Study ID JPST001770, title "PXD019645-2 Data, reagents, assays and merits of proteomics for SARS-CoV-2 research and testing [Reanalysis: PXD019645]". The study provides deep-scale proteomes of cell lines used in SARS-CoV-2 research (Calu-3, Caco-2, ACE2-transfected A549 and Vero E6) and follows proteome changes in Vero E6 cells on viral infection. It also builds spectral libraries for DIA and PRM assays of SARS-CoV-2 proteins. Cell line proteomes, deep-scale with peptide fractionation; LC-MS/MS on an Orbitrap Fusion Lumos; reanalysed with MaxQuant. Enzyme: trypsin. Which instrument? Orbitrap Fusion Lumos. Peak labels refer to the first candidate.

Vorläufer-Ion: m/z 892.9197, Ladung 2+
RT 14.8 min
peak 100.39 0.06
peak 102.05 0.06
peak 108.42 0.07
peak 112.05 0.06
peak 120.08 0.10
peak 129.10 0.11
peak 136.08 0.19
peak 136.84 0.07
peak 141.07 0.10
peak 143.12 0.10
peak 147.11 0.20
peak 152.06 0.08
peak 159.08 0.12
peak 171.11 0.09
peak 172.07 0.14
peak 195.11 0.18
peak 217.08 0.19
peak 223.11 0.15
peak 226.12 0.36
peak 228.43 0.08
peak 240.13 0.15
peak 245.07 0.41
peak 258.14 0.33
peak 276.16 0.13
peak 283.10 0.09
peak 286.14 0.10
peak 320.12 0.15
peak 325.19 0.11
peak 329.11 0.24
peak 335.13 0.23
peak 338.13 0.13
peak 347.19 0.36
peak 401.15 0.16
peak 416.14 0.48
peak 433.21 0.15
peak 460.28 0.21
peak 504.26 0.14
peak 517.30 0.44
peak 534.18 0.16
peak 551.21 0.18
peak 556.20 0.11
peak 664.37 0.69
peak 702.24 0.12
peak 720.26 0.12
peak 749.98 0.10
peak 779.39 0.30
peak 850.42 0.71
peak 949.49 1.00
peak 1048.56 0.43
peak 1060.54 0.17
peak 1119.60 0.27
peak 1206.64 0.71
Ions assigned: 949.49 (y9), 850.42 (y8), 1206.64 (y12), 664.37 (y6), 416.14 (b4), 517.30 (y5), 1048.56 (y10), 245.07 (b2), 347.19 (y3), 258.14 (y2-H2O), 779.39 (y7), 1119.60 (y11), 335.13 (int(NGY)), 460.28 (y4), 147.11 (y1), 217.08 (a2), 136.08 (imm. Y), 320.12 (int(DFG)), 433.21 (int(VADF)), 172.07 (int(NG)), 276.16 (y2), 720.26 (b7-NH3), 159.08 (int(SA)), 129.10 (y1-H2O), 286.14 (int(VAD)), 143.12 (int(AV-CO)), 120.08 (imm. F), 141.07 (int(SA-H2O)), 171.11 (int(AV)), 102.05 (imm. E)
Proposed peptides:
#1 DENGYSAVVADFGLAEK, 99%
Chemical formula: C78H117N19O29 | Calculated mass: 1783.8265 Da | Precursor mass error: -0.9 ppm | Bond coverage: 14 of 16 | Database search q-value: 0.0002 | Measured neutral mass: 1783.825 Da